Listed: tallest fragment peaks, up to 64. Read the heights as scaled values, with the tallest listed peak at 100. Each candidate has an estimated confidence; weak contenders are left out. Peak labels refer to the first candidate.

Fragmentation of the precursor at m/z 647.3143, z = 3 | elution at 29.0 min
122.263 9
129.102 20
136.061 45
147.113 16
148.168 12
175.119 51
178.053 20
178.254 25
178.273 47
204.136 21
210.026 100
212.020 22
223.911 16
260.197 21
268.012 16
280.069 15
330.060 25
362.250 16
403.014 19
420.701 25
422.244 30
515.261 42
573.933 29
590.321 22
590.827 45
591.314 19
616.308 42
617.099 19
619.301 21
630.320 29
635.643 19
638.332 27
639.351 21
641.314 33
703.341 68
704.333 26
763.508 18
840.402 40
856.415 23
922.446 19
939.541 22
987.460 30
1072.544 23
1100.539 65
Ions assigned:
703.34  y7+
1100.54  b10+
175.12  y1+
616.31  y6+
515.26  y5+
840.40  y8+
641.31  precursor-H2O+++
987.46  b9+
704.33  b13-H2O++
420.70  y8++
856.42  b8+
1072.54  a10+
619.30  b11++
Candidates, best first: {"VADRSPTEMLHSTPAGDR": 0.90}
Modifications: none | Chemical formula: C79H130N26O29S | Theoretical neutral mass: 1938.9218 Da | Precursor error: -0.4 ppm | Backbone bonds with an ion: 7 of 17 | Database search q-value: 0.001 | Protein: Transmembrane protein 41B (Tmem41b, Q8K1A5) | Protein positions: 6-23 | Taxon: Mus musculus | Order not shown by the fragments: V1-E8, P14-D17

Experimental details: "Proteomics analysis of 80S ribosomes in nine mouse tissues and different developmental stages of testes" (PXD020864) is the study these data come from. Sample from Mus musculus. The sample: material: testis; time: adult; extract: 80S ribosome (monosome) proteins. Protein cleavage by trypsin. These are HCD spectra acquired on Orbitrap Fusion Lumos.